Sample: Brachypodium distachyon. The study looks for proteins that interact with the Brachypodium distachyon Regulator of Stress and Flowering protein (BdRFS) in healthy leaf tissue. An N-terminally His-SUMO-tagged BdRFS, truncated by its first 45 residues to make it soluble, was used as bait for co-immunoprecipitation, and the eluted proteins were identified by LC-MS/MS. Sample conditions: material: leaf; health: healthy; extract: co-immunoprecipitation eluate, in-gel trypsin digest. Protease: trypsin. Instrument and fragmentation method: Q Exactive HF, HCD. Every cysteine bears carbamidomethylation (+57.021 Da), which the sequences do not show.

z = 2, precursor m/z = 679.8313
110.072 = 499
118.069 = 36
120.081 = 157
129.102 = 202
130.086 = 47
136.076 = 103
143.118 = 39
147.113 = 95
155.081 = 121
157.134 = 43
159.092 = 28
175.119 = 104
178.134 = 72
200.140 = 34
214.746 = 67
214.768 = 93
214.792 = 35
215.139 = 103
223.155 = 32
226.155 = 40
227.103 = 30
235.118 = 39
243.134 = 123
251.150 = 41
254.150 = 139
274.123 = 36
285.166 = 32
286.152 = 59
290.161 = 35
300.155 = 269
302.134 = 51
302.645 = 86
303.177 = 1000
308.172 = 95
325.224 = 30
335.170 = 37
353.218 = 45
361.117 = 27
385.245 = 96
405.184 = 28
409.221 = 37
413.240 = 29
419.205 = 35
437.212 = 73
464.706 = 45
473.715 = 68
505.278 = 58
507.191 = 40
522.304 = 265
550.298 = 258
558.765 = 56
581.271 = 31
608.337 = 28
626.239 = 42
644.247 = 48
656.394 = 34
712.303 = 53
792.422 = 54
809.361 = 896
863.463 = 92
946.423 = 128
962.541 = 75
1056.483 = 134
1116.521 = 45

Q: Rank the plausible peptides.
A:
#1 IEGLHPMYDQR: 99%

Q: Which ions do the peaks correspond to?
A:
m/z 110.072: imm(H)
m/z 136.076: imm(Y)
m/z 175.119: y(1)+
m/z 215.139: a(2)+
m/z 223.155: int(LH-CO)
m/z 235.118: int(HP)
m/z 243.134: b(2)+
m/z 251.150: int(LH)
m/z 285.166: y(2)-H2O+
m/z 286.152: y(2)-NH3+
m/z 300.155: b(3)+
m/z 303.177: y(2)+
m/z 308.172: int(GLH)
m/z 385.245: a(4)+
m/z 405.184: y(6)++
m/z 413.240: b(4)+
m/z 437.212: int(EGLH)
m/z 464.706: y(7)-H2O++
m/z 473.715: y(7)++
m/z 507.191: int(PMYD)
m/z 522.304: a(5)+
m/z 550.298: b(5)+
m/z 558.765: y(9)++
m/z 581.271: y(4)+
m/z 712.303: y(5)+
m/z 809.361: y(6)+
m/z 946.423: y(7)+
m/z 1056.483: b(9)+
m/z 1116.521: y(9)+